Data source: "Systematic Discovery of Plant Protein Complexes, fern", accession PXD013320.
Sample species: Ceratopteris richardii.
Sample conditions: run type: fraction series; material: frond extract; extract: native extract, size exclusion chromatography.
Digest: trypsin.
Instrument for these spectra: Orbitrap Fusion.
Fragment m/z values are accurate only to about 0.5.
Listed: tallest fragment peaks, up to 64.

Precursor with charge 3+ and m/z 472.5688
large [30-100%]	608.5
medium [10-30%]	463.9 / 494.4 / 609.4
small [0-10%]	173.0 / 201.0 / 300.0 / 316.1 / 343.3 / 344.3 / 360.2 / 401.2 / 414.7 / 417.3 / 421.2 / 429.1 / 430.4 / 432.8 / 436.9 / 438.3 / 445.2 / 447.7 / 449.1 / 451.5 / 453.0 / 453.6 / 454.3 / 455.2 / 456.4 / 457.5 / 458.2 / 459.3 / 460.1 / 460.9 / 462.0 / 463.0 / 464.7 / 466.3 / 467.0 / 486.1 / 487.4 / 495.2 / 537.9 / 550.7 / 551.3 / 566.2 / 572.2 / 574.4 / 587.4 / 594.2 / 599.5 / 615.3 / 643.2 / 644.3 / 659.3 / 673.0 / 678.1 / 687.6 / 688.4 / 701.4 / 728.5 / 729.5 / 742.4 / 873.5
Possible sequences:
1) AEDLWNTKDPAR (very strong, 99%)
Elemental formula: C61H94N18O21
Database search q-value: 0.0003
Peak annotations: 173.0: a2, 201.0: b2, 316.1: b3, 343.3: y3, 429.1: b4, 458.2: y4, 494.4: y8++, 608.5: y10++, 673.0: y11++